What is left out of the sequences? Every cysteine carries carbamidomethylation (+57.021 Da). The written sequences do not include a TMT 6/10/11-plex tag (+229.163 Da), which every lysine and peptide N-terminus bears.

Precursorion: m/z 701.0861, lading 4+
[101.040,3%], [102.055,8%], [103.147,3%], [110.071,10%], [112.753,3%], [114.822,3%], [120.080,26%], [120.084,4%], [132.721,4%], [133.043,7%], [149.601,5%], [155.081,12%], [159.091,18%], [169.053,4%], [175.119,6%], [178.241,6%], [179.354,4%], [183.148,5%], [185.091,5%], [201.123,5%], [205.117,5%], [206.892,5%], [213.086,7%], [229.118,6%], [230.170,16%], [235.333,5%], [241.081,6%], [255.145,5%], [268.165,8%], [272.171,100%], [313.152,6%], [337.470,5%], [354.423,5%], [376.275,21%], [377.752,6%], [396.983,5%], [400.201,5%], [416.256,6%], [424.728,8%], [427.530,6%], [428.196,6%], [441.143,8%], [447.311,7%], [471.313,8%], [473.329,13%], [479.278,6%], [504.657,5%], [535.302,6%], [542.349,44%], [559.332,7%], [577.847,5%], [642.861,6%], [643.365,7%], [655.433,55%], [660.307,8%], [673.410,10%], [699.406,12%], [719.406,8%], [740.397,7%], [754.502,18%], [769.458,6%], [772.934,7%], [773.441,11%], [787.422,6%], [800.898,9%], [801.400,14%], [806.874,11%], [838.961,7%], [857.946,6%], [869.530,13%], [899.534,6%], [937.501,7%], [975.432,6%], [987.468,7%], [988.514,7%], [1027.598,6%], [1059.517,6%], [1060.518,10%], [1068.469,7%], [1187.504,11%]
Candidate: ALGALVDSCAPGLCPDWESWDPR
Probability correct: 90%
Precursor mass error: +0.0 ppm
Protein match: Calponin-homology (CH) domain-containing protein (FLNB, A0ABI7YC43)
Taxon: Felis catus
Peak assignments: y1 = 175.119, y2 = 272.171, y5 = 660.307, y7 = 975.432, y9 = 1187.504, b3 = 471.313, b4 = 542.349, b5 = 655.433, b6 = 754.502, b7 = 869.530, y2-NH3 = 255.145, int PGL = 268.165, int PGLC = 428.196, E immonium = 102.055, C(cam) immonium = 133.043, W immonium = 159.091, whole tag = 230.170

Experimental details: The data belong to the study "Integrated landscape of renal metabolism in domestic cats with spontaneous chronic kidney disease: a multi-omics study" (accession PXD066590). This one is from Felis catus. Sample details: material: kidney cortex. The enzyme used for digestion was trypsin. Acquired on Orbitrap Fusion Lumos.